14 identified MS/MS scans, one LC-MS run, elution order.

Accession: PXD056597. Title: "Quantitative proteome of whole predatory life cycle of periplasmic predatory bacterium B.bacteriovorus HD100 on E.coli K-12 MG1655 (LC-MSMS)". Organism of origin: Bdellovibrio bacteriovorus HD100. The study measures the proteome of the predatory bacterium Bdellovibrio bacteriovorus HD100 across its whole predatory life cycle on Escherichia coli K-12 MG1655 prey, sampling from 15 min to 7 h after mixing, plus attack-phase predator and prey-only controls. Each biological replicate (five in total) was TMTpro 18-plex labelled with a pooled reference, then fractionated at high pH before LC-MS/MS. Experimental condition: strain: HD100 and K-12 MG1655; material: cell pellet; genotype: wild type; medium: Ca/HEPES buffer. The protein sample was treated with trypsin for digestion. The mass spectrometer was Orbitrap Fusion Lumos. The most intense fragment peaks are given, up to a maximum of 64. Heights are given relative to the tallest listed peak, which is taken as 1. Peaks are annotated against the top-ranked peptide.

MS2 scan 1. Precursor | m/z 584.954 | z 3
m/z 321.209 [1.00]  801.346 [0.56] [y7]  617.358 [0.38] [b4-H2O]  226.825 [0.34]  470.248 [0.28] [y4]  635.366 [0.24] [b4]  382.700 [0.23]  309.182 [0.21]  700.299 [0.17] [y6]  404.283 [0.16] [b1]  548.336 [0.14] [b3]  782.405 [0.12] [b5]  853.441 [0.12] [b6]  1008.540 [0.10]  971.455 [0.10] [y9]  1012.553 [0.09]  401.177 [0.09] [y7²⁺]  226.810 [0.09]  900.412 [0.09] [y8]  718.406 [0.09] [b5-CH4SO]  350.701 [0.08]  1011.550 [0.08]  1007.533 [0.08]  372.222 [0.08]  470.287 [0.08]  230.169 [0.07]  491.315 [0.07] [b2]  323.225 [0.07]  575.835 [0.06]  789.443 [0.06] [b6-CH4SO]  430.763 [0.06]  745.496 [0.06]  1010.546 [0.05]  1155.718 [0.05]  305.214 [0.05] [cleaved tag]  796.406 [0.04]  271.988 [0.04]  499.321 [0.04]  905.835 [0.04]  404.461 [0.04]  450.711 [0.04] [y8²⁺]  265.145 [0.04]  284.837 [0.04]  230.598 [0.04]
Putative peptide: [TMTpro]-VSGSM[Oxidation]AVTDDHSAR, probability 99%

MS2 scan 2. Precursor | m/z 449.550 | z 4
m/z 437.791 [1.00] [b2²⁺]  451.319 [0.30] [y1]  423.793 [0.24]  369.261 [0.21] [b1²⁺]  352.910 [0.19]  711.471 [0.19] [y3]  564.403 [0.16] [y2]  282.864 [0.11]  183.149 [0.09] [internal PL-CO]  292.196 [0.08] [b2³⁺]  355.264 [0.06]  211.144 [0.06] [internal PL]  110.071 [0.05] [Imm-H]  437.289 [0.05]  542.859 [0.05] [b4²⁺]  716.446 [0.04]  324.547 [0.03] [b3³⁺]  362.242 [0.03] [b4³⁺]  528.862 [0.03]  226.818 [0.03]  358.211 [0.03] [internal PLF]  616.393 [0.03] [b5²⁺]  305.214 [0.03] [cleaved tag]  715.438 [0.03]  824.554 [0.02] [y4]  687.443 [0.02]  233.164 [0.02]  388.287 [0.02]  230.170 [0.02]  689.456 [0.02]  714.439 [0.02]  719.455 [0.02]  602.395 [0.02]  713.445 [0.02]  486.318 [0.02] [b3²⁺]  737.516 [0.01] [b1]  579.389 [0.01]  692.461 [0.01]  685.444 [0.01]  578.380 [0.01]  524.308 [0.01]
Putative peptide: [TMTpro]-K[TMTpro]HPLFIK[TMTpro], probability 99%

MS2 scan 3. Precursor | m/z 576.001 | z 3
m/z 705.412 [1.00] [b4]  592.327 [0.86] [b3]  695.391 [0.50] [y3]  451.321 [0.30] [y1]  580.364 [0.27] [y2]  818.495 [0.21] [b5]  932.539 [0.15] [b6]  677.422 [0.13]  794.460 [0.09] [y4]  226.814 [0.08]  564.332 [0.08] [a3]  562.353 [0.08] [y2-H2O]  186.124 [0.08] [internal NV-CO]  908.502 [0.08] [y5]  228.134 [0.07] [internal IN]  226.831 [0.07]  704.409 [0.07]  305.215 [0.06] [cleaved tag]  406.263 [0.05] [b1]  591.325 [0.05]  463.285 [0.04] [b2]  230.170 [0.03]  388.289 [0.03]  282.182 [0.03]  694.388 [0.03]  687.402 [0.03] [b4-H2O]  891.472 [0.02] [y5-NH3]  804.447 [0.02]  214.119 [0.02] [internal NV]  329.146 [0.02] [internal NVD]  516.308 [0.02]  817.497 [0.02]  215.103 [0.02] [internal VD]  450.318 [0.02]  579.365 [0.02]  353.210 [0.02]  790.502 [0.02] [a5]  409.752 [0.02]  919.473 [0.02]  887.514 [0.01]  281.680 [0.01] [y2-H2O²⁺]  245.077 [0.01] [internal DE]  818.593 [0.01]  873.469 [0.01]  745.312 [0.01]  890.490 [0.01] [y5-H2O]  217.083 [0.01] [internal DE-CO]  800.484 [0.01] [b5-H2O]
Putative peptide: [TMTpro]-TGEIINVDEK[TMTpro], probability 99%

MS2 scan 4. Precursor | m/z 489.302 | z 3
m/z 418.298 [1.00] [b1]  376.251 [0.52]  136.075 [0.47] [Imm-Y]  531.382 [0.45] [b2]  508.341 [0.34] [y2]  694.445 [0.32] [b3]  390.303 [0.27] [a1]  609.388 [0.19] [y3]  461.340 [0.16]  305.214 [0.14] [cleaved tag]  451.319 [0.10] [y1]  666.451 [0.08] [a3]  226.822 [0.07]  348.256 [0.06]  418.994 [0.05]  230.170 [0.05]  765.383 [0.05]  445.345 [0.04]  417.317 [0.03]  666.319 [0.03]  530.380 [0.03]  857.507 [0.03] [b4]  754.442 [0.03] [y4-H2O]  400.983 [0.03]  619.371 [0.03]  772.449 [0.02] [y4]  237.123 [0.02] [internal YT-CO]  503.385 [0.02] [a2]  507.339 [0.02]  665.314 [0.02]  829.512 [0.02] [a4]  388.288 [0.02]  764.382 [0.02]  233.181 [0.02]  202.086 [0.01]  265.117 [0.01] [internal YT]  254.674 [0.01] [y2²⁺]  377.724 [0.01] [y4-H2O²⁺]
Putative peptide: [TMTpro]-ILYYTGK[TMTpro], probability 99%

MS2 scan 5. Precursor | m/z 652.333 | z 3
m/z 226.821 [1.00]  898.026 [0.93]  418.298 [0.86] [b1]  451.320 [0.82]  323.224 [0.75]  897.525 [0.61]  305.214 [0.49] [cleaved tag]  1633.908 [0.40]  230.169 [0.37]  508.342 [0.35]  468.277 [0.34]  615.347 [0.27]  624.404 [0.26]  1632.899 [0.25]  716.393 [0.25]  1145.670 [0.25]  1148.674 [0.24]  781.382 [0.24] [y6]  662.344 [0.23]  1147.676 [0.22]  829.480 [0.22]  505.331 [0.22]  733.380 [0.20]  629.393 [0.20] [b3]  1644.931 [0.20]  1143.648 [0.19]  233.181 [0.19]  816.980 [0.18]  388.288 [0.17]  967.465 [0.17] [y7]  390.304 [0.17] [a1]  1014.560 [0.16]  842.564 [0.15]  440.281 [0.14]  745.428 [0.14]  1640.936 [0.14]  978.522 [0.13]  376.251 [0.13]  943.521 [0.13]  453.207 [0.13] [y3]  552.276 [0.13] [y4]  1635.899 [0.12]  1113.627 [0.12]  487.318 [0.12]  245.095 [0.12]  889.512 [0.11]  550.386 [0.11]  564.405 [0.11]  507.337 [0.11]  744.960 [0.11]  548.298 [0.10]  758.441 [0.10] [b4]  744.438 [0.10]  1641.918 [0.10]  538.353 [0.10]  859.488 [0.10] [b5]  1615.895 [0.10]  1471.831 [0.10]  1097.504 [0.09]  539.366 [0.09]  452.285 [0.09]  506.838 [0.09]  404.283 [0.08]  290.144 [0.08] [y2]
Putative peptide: [TMTpro]-LPNETEWTQVYDR, probability 90%

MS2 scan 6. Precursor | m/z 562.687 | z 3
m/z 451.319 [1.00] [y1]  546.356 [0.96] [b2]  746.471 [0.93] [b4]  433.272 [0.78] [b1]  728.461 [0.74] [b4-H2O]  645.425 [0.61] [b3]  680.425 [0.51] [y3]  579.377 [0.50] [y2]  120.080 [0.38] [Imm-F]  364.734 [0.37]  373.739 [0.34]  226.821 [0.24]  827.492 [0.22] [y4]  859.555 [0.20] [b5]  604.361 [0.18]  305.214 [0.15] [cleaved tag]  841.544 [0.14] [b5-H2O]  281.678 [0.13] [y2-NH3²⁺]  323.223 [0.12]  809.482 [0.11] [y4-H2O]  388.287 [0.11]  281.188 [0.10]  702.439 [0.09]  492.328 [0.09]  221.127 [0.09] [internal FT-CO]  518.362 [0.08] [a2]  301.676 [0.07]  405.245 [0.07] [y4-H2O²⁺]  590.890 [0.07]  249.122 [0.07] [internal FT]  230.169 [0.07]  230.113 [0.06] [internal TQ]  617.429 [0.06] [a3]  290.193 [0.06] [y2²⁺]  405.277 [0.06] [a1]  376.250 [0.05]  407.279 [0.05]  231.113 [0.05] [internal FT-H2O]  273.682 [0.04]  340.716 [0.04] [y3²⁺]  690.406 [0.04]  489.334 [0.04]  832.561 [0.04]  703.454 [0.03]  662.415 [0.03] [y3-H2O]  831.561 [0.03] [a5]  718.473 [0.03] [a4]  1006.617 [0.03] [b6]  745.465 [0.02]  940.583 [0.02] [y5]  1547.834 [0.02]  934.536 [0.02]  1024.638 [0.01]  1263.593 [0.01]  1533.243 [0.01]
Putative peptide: [TMTpro]-QLVTIFTQK[TMTpro], probability 99%

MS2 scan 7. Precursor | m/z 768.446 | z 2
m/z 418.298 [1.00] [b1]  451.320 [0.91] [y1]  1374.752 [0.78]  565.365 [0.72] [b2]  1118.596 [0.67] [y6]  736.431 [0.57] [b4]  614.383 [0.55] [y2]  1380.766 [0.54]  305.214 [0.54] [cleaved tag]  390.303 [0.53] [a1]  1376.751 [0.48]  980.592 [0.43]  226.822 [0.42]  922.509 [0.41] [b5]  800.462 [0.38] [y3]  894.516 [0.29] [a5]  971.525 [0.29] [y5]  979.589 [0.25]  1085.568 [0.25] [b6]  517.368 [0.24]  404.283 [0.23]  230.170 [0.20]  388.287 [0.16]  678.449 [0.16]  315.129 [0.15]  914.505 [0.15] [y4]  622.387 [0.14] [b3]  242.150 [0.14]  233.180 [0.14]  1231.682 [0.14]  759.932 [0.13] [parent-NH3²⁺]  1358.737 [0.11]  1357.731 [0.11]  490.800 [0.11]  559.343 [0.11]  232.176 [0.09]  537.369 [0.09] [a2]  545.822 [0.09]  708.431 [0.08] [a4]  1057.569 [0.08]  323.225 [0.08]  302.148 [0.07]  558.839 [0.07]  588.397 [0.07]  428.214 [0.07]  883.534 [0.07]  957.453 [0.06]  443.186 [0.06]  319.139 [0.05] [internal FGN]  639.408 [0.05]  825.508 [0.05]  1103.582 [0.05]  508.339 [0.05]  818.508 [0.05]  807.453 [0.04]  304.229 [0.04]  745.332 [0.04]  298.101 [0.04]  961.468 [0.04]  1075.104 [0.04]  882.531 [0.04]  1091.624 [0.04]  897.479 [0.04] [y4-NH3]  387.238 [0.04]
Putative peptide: [TMTpro]-IFGNWYK[TMTpro], probability 99%

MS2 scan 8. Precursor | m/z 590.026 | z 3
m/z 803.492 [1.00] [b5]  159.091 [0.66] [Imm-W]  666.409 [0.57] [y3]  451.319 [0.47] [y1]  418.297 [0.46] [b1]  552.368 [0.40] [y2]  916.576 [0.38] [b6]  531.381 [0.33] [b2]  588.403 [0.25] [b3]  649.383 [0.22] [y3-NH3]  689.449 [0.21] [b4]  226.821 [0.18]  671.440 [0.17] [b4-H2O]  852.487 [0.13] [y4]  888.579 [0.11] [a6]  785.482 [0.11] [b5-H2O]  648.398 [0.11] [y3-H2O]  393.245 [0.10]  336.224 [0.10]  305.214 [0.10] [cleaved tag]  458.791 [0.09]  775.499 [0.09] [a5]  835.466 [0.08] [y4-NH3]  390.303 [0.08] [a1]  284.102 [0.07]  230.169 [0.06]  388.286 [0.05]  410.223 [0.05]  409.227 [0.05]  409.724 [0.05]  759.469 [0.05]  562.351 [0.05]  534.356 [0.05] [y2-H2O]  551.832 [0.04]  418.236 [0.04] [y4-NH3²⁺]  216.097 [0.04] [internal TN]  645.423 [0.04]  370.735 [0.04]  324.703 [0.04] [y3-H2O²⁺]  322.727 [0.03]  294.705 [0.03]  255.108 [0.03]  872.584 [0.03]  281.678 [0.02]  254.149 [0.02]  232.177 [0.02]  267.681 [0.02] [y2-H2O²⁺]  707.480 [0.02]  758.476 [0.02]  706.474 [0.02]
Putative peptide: [TMTpro]-LLGTNLWNTK[TMTpro], probability 99%

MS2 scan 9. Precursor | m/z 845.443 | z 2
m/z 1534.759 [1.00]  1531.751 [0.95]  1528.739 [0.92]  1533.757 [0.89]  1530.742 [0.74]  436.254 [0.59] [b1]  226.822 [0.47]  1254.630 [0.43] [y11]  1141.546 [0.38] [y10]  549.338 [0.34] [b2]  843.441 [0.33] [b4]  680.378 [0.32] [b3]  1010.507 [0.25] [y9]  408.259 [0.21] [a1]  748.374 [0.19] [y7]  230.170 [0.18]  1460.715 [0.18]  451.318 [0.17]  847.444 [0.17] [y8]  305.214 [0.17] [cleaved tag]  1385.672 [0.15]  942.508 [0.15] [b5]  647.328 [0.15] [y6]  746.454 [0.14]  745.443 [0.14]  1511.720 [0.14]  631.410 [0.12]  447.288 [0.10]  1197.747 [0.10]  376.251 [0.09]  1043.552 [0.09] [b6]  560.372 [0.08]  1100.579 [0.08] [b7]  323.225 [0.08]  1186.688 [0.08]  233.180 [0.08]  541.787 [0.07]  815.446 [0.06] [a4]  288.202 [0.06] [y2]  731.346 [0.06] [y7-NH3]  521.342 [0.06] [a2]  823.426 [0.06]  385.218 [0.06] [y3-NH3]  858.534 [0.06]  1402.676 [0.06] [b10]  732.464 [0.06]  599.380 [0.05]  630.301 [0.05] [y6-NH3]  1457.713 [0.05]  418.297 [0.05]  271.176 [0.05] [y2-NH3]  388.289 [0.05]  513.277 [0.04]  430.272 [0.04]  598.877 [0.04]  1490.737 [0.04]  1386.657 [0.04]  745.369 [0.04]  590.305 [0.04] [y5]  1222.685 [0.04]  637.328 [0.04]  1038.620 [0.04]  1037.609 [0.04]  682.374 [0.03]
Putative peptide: [TMTpro]-MLMYVTGMGNIR, probability 99%

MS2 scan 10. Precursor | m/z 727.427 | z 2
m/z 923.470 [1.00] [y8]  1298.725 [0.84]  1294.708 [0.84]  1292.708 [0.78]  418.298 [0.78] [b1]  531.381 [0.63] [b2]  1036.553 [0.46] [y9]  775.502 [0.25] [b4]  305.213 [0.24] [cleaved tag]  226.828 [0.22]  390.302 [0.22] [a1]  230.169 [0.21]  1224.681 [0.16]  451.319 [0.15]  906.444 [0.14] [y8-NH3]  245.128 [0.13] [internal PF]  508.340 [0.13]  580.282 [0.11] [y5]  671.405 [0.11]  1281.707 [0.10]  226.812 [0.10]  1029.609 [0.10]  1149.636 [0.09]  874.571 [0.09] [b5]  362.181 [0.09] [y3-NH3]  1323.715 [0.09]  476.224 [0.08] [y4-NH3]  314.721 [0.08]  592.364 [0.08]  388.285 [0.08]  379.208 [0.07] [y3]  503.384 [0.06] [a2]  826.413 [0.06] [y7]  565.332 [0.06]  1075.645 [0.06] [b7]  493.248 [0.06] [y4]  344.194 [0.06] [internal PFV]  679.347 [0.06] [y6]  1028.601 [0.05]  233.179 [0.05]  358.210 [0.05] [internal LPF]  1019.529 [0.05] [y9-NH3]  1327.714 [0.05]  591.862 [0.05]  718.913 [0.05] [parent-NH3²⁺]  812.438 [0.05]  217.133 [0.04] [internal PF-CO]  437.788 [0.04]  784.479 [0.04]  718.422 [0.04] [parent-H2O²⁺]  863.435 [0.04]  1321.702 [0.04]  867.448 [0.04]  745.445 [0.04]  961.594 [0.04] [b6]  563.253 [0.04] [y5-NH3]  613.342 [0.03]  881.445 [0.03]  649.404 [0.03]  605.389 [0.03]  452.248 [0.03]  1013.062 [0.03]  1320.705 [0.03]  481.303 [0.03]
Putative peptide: [TMTpro]-LLPFVSNFGR, probability 99%

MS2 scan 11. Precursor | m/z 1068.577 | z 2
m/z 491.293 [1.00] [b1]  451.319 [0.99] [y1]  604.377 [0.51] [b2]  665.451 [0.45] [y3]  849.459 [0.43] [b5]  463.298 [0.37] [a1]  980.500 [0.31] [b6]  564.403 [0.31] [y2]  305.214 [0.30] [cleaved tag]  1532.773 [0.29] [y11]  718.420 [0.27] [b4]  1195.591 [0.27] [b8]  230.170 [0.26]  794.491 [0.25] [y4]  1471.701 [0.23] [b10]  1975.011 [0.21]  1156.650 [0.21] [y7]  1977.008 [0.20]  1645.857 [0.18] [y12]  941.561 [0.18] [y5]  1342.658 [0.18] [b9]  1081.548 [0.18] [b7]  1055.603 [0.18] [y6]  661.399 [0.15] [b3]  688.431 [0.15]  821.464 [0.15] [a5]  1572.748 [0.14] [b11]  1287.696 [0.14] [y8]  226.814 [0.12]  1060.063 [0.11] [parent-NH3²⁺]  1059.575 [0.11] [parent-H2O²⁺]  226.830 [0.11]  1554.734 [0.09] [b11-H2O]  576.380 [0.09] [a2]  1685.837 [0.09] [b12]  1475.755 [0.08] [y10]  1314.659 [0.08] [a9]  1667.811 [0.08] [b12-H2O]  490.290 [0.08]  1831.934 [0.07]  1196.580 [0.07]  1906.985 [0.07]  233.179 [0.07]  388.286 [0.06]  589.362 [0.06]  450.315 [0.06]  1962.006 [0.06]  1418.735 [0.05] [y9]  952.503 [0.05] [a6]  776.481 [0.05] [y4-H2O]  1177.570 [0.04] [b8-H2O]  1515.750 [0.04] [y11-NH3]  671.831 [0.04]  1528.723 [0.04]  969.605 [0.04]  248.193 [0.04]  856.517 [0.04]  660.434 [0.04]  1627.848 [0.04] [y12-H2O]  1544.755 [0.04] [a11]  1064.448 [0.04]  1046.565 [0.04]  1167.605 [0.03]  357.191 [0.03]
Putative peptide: [TMTpro]-WLGGMMTNFETIK[TMTpro], probability 99%

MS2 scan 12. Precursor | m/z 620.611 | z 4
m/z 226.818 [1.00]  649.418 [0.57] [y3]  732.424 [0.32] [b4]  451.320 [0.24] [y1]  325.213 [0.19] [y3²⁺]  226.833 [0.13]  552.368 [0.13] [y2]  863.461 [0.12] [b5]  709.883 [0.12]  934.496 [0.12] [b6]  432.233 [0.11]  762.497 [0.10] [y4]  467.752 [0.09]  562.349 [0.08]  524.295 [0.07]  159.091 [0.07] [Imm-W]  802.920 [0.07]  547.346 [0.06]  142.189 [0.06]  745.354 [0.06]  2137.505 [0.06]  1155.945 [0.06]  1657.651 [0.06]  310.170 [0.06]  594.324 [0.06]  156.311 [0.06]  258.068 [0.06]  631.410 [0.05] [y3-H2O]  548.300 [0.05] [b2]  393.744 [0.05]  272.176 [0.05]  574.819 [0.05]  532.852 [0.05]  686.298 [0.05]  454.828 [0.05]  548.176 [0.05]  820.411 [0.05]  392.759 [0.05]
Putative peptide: [TMTpro]-QDALMALTGNVWLIPTK[TMTpro], probability 99%

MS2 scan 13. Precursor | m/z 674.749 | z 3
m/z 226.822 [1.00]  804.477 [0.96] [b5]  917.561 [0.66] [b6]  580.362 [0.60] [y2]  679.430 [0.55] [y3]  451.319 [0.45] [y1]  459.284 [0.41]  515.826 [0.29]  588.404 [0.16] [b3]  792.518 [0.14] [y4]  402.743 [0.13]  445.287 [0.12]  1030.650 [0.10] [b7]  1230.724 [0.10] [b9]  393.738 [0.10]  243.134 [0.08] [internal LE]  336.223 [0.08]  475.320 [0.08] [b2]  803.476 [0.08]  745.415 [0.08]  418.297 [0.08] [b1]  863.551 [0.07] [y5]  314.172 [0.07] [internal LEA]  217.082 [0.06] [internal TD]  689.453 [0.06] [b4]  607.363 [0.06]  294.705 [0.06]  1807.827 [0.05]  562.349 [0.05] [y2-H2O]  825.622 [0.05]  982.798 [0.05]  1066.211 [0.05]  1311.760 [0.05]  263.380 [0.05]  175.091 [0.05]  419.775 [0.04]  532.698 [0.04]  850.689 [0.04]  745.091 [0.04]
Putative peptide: [TMTpro]-IGITDILEAIVEK[TMTpro], probability 99%

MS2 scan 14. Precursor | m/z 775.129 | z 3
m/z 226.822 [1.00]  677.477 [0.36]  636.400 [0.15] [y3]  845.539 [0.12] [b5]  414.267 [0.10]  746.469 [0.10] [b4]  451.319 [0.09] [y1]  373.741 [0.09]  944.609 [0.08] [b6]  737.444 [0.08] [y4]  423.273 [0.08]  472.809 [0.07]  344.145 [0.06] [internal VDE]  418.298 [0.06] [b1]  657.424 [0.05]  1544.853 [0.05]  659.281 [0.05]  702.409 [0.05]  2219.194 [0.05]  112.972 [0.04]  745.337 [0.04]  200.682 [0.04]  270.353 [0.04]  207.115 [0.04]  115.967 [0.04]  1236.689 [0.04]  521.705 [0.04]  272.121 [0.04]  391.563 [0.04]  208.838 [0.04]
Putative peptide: [TMTpro]-ILNTVVDEITAITGQK[TMTpro], probability 90%